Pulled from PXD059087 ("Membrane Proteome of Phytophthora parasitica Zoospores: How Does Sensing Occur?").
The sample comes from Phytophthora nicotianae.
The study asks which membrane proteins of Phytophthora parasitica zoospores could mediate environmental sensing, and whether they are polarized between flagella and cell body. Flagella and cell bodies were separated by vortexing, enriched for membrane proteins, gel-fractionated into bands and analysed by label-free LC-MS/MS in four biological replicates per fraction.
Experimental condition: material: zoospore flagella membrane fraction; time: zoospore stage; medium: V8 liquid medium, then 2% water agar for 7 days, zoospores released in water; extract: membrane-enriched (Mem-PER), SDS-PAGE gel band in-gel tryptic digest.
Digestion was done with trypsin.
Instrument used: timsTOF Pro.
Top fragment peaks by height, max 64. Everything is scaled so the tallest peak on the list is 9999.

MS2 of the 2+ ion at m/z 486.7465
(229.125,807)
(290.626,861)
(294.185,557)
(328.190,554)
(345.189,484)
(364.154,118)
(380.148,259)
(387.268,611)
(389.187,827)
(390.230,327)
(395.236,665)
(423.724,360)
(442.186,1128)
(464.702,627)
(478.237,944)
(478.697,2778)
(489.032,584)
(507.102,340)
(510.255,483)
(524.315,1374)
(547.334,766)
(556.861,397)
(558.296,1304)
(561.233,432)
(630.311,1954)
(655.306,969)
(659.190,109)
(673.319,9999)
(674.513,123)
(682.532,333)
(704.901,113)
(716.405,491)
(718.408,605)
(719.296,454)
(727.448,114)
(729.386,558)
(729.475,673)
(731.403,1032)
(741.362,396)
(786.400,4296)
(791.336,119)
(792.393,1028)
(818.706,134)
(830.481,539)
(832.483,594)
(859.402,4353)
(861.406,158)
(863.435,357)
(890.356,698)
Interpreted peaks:
  294.185 y2
  395.236 y3
  558.296 y4
  673.319 y5
  859.402 y6
  655.306 y5-H2O
  478.237 parent-NH3²⁺
  380.148 int DYT
Proposed sequence: LWDYTFK (confident, 99%)
Modified residues: none | Monoisotopic mass: 971.4753 Da | Precursor mass error: +3.3 ppm | Intensity explained: 40% | Cleavages seen: 5 of 6 | Measured neutral mass: 971.478 Da | Stretches of unproven order: F6-K7